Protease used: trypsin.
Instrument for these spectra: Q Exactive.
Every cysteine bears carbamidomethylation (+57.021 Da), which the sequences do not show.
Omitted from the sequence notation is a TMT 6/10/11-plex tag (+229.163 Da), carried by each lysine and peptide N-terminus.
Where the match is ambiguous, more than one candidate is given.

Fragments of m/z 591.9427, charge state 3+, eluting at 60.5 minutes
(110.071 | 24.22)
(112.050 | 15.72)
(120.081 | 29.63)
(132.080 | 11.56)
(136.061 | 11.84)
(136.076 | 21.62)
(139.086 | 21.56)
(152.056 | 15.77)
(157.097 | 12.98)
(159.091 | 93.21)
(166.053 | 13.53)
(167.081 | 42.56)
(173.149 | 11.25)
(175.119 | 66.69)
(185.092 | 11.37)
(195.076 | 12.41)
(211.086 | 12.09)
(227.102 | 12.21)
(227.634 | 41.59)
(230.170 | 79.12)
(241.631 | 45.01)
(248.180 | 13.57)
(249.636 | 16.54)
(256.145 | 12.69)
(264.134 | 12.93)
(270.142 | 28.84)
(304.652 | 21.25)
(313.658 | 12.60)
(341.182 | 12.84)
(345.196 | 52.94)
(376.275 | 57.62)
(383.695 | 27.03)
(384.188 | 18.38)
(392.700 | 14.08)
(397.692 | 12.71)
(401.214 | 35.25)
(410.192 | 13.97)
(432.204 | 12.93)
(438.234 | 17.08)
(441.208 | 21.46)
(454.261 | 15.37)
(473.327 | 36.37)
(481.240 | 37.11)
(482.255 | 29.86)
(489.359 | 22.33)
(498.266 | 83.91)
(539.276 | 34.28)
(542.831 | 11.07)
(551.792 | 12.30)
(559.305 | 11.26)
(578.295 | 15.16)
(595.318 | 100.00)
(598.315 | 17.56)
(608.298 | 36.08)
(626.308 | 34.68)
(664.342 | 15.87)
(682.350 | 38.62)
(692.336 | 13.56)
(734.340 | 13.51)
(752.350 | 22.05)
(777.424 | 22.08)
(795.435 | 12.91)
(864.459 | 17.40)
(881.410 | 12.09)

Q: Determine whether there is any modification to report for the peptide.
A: Yes, specifically phosphorylation on S6.

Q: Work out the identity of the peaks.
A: [(175.119, "y1"), (401.214, "y3"), (498.266, "y4"), (249.636, "y4^2"), (595.318, "y5"), (682.350, "y6"), (795.435, "y7"), (345.196, "b1"), (482.255, "b2"), (241.631, "b2^2"), (539.276, "b3"), (270.142, "b3^2"), (626.308, "b4"), (313.658, "b4^2"), (384.188, "y3-17"), (481.240, "y4-17"), (578.295, "y5-17"), (664.342, "y6-18"), (777.424, "y7-18"), (864.459, "y8-98"), (608.298, "b4-18"), (304.652, "b4-18^2"), (397.692, "b5-18^2"), (881.410, "b6-98"), (441.208, "b6-98^2"), (454.261, "a2"), (598.315, "a4"), (157.097, "int(SP-28)"), (167.081, "int(SP-18)"), (185.092, "int(SP)"), (227.102, "int(PE)"), (110.071, "imm. H"), (159.091, "imm. W"), (230.170, "intact tag")]

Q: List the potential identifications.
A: DHGSWS(ph)LSPPPER [probable, 95%]

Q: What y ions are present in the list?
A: y1, y3, y4, y5, y6 and y7.

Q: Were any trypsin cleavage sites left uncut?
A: Zero missed sites.